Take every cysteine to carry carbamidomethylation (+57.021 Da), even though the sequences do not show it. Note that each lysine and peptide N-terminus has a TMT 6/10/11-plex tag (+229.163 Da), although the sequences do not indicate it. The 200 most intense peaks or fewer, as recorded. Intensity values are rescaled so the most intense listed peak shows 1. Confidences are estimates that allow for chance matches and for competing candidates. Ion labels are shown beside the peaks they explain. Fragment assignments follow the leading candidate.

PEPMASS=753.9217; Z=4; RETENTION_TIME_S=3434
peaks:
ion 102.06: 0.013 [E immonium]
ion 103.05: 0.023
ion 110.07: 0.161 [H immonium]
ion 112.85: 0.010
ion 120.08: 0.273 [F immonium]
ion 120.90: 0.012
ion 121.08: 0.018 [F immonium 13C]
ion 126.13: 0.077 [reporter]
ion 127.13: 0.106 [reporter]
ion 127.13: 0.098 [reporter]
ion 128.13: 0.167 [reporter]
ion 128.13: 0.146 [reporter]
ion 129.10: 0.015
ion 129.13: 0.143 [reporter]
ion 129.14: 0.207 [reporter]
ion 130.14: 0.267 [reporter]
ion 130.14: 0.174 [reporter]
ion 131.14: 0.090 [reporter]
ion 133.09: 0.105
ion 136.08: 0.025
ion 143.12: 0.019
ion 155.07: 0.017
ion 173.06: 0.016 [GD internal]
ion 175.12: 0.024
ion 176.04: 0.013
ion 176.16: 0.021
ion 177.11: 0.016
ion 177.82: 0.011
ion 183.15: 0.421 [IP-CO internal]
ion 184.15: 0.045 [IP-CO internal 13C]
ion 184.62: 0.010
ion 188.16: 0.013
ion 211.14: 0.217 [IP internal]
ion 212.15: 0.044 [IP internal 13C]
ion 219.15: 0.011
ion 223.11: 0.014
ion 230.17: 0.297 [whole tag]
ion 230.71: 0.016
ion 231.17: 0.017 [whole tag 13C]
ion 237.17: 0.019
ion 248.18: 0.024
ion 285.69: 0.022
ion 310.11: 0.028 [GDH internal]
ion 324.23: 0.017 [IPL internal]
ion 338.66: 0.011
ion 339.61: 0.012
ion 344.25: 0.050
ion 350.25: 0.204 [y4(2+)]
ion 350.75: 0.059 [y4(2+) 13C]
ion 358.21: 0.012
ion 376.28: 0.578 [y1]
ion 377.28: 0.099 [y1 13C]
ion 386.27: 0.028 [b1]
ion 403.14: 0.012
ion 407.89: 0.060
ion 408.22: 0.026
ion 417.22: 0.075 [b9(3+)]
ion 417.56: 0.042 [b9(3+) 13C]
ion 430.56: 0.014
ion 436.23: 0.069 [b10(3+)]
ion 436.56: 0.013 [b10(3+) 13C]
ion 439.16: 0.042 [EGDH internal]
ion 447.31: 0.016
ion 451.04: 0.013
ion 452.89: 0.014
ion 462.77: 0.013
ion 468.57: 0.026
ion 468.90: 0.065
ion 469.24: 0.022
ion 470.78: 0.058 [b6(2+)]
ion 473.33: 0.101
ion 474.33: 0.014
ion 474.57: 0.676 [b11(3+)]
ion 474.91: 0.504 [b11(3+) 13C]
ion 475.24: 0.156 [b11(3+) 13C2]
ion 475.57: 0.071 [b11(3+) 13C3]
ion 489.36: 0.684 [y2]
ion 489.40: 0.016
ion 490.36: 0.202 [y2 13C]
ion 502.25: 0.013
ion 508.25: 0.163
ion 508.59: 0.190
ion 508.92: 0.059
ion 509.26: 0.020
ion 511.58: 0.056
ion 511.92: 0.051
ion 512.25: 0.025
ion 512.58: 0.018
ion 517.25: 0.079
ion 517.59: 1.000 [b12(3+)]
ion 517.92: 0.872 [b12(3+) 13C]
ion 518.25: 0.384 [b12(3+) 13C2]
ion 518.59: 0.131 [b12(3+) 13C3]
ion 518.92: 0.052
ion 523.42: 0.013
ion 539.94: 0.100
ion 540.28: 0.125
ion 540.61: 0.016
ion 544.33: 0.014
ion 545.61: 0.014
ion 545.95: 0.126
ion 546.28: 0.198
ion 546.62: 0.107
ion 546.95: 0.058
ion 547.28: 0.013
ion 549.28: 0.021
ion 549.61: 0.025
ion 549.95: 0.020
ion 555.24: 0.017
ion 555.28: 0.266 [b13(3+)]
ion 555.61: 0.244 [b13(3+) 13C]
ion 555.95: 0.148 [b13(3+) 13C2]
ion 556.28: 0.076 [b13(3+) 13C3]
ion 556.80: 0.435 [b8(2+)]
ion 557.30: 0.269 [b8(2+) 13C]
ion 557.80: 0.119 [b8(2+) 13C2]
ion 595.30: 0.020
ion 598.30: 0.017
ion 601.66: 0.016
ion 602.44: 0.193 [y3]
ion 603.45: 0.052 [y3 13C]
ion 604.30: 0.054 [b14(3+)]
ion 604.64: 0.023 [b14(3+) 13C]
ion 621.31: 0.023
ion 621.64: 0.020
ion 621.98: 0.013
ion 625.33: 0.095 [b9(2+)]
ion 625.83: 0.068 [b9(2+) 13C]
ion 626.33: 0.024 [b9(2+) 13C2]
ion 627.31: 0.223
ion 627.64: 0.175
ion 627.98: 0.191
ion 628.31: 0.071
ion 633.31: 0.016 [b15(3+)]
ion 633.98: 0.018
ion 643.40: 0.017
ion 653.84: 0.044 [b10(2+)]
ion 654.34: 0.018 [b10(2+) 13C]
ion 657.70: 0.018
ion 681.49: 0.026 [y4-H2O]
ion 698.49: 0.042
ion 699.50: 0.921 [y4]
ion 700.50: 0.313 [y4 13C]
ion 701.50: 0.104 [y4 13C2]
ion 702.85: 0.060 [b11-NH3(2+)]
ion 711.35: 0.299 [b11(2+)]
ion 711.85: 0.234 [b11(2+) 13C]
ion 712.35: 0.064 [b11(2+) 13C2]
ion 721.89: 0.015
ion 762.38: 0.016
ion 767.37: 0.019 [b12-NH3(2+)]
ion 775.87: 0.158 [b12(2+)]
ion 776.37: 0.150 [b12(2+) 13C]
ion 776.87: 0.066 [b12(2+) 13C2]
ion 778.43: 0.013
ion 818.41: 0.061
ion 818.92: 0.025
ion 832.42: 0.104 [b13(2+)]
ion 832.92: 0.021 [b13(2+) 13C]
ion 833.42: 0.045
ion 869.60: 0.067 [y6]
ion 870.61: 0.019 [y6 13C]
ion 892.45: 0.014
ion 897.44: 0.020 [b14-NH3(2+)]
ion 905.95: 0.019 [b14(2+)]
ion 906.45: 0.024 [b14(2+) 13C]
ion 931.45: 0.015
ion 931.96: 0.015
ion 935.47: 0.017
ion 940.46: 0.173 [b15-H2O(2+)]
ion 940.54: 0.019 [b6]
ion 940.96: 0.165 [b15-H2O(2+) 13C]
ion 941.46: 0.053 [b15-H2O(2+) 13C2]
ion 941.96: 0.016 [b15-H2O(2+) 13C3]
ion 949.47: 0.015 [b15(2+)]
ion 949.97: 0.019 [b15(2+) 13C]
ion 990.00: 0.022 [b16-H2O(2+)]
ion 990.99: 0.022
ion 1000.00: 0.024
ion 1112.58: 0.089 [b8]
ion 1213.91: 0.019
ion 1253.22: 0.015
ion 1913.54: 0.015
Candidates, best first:
1. RPQTVEGDHGDEIFSVFGIPLLK (prob. 99%)
Mass error: +3.0 ppm
Protein's organism: Mus musculus
Residues the ladder does not order: P2-E6, G7-D8, V16-F17, G18-I19

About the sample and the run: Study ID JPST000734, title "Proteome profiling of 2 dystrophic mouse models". Species sampled: Mus musculus. Sample details: strain: C57BL/6 background; material: tibialis anterior muscle; health: mixed: healthy and Duchenne muscular dystrophy models; time: 16 weeks of age; multiplexed genotypes: wild type, mdx, mdx52 (3 mice each); fraction: IEF fraction 69. Digestion: trypsin. Fragment spectra were generated by HCD and measured on Q Exactive.